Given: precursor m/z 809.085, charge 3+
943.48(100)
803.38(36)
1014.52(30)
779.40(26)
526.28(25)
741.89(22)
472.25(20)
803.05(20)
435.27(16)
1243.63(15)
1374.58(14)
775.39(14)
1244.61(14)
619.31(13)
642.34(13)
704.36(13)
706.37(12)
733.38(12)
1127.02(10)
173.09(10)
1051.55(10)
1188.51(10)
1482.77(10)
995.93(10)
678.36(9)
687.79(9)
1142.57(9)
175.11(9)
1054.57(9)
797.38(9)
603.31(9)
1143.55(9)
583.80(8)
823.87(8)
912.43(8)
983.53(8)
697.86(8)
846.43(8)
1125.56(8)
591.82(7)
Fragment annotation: 603.31 = y7, 704.36 = y8 +T, 775.39 = y9 +A, 846.43 = y10 +A, 943.48 = y11 +P, 472.25 = y11²⁺, 1014.52 = y12 +A, 1142.57 = y13 +Q, 1243.63 = y14 +T, 642.34 = b7, 983.53 = b10 +LEV, 1054.57 = b11 +A, 591.82 = b12²⁺ +Q, 706.37 = b14²⁺ +TQ, 1482.77 = b15 +A, 741.89 = b15²⁺, 1125.56 = y13-NH3, 697.86 = b14-NH3²⁺, 733.38 = b15-NH3²⁺
Ranked matches:
  DRGGAGKLEVAQTQAPAATGGEAAAK	high
PTMs: none
Calculated monoisotopic mass: 2424.2357 Da
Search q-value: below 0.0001
Taxon: Homo sapiens
Residues whose order the peaks leave open: D1-K7, L8-V10, G20-K26

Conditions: Organisms in this study: Homo sapiens and Mus musculus. Enzyme: trypsin. Mass spectrometer used: Q Exactive.